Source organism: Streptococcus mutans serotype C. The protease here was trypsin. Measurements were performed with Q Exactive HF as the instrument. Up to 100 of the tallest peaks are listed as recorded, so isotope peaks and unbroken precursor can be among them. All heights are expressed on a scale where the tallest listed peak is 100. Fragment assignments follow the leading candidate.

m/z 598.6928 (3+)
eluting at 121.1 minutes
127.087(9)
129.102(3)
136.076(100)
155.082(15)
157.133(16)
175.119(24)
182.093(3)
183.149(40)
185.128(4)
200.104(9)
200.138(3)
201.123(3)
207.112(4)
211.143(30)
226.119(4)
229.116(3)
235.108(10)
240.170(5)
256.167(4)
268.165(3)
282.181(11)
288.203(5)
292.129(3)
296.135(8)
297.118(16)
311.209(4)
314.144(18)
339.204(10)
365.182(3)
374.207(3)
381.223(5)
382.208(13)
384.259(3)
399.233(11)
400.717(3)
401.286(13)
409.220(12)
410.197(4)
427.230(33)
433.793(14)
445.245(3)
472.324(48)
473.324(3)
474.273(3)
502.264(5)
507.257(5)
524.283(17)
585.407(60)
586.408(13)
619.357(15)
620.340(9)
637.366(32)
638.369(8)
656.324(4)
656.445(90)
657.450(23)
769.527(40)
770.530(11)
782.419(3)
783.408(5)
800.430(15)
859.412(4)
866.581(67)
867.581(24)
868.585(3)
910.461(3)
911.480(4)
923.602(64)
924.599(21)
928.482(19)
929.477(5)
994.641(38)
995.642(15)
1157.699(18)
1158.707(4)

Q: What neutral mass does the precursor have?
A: M = (m/z − 1.00728) × 3 = 1793.057 Da.

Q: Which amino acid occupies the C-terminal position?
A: The residue is arginine (R).

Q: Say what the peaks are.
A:
127.087	int(GP-CO)
136.076	imm Y
155.082	int(GP)
157.133	int(LA-CO)
175.119	y1
182.093	b2-H2O
183.149	int(IP-CO)
185.128	int(LA)
200.104	b2
207.112	int(YA-CO)
211.143	int(IP)
226.119	int(AGP)
235.108	int(YA)
256.167	int(ALA)
268.165	int(GPL)
282.181	int(PLA)
288.203	y2
292.129	int(YAG)
296.135	b3-H2O
297.118	b3-NH3
314.144	b3
339.204	int(AGPL)
374.207	int(PIY)
384.259	y3-NH3
399.233	a4
401.286	y3
409.220	b4-H2O
427.230	b4
433.793	y8++
445.245	int(PIYA)
472.324	y4
473.324	y4 13C
502.264	int(PIYAG)
507.257	b5-NH3
524.283	b5
585.407	y5
586.408	y5 13C
619.357	b6-H2O
620.340	b6-NH3
637.366	b6
638.369	b6 13C
656.445	y6
657.450	y6 13C
769.527	y7
770.530	y7 13C
782.419	b7-H2O
783.408	b7-NH3
800.430	b7
866.581	y8
867.581	y8 13C
868.585	y8 13C2
923.602	y9
924.599	y9 13C
928.482	b9
994.641	y10
995.642	y10 13C
1157.699	y11
1158.707	y11 13C

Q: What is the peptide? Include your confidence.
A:
- QANIPIYAGPLALALIR (99%)

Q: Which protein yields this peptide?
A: Ribonuclease J (rnj, A0AAX1K145), residues 91 to 107.

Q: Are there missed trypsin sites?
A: Count: 0.

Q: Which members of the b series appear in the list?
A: b2, b3, b4, b5, b6, b7 and b9.